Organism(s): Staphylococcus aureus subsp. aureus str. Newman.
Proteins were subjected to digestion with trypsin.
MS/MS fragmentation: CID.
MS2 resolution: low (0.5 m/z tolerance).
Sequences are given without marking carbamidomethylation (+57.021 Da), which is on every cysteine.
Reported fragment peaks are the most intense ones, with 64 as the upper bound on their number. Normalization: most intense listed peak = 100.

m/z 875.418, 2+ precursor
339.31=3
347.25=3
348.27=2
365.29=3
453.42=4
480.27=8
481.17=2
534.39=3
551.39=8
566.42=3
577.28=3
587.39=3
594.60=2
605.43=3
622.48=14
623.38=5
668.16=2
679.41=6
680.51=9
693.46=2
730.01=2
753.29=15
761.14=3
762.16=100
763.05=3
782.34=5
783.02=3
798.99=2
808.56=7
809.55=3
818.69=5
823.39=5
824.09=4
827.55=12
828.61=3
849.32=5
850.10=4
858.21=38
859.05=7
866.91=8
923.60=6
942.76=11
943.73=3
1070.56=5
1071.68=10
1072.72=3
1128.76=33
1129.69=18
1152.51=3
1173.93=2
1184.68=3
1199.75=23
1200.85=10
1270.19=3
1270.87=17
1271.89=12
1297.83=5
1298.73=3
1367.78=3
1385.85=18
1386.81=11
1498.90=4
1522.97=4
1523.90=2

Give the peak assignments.
y_3 = 339.31, b_3 = 365.29, y_4 = 453.42, b_4 = 480.27, b_4 isotope = 481.17, b_5-NH3 = 534.39, b_5 = 551.39, y_5 = 566.42, a_6 = 594.60, b_6-NH3 = 605.43, b_6 = 622.48, b_6 isotope = 623.38, b_7 = 679.41, y_6 = 680.51, y_13 2+ = 693.46, y_14-H2O 2+ = 753.29, y_14 2+ = 762.16, b_8 = 808.56, y_15 2+ = 818.69, y_7 = 827.55, y_7 isotope = 828.61, b_9 = 923.60, y_8 = 942.76, y_8 isotope = 943.73, b_10 = 1070.56, y_9 = 1071.68, y_9 isotope = 1072.72, y_10 = 1128.76, y_10 isotope = 1129.69, b_11 = 1184.68, y_11 = 1199.75, y_11 isotope = 1200.85, y_12 = 1270.87, y_12 isotope = 1271.89, b_12 = 1297.83, b_12 isotope = 1298.73, y_13-H2O = 1367.78, y_13 = 1385.85, y_13 isotope = 1386.81, b_14 = 1498.90, y_14 = 1522.97, y_14 isotope = 1523.90

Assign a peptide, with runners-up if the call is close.
NIHDAAGEDFNINSPK(+8.01), 99%

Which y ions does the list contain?
y3, y4, y5, y6, y7, y8, y9, y10, y11, y12, y13, y14 and y15.